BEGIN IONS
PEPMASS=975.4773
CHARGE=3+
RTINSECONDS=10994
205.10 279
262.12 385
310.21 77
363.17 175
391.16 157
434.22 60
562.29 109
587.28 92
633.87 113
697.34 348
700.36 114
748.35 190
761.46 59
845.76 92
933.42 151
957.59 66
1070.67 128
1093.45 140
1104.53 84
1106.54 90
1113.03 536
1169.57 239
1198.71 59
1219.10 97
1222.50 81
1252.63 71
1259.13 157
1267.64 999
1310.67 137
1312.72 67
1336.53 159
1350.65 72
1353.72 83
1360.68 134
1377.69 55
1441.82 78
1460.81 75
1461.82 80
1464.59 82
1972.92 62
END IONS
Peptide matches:
  GFGEPVLPRPPSLIQNEC[Carbamidomethyl]GQGEQASEK 0.99
Modifications: carbamidomethylation on C18 | Calculated monoisotopic mass: 2923.4134 Da | Precursor mass error: -1.1 ppm | Organism: Homo sapiens | Order not shown by the fragments: G1-F2, P8-I14, G19-Q20, G21-E22, A24-K27
Ion assignments: y23^2 (1267.64), y20^2 (1113.03), b3 (262.12), b2 (205.10), y21^2 (1169.57), y7 (748.35), a4 (363.17), y12 (1336.53), y23-NH3^2 (1259.13), b4 (391.16), y9 (933.42), y10 (1093.45), y25^2 (1360.68), b7 (700.36), y5 (562.29), y22^2 (1219.10), b6 (587.28), y20-NH3^2 (1104.53), y13 (1464.59), y11 (1222.50), b14 M+1 (1461.82), PVL internal (310.21), b14 (1460.81), y4 (434.22)

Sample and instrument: This sample is of Homo sapiens origin. Sample conditions: strain: K562; treatment: none (nuclear proteome); extract: nuclear extract, FASP digest; method: label-free, SAX fractionation; fraction: SAX pH 8. The protein sample was treated with trypsin for digestion. Fragment ions were generated by HCD.